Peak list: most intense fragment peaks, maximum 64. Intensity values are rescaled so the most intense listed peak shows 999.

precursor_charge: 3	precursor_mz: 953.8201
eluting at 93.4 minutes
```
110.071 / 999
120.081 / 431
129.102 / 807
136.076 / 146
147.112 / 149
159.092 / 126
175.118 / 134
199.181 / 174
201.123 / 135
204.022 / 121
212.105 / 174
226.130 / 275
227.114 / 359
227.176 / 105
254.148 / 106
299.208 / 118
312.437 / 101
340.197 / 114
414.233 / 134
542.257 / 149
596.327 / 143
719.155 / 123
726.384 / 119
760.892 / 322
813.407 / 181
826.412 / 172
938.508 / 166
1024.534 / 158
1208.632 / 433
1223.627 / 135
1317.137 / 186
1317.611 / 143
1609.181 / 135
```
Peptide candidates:
  KVADALTNAVAHVDDMPNALSALSDLHA | probable, 90%
Chemical formula: C122H199N35O42S; Monoisotopic mass: 2858.4233 Da; Share of listed intensity explained: 51%; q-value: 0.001; Species: Homo sapiens; Order not fixed by the main ion series: K1-A3, A5-H12, V13-D15, P17-L20, A22-L23, S24-D25, H27-A28
Explained peaks: 227.114 -> y(2), 340.197 -> y(3), 542.257 -> y(5), 726.384 -> y(7), 813.407 -> y(8), 1208.632 -> y(12), 1223.627 -> y(24)++, 299.208 -> b(3), 414.233 -> b(4), 596.327 -> b(12)++, 760.892 -> b(15)++, 826.412 -> b(16)++, 201.123 -> internal-LS, 212.105 -> internal-PN, 110.071 -> imm H

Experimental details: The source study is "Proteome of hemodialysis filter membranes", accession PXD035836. This sample is of Homo sapiens origin. Experimental condition: material: hemodialysis membrane eluate; clinical group: end stage renal disease; treatment: hemodialysis; extract: chaotropic buffer elution; time: day 9; method: Orbitrap Exploris 480 with FAIMS. Digest: trypsin. The peptide ions were fragmented by HCD.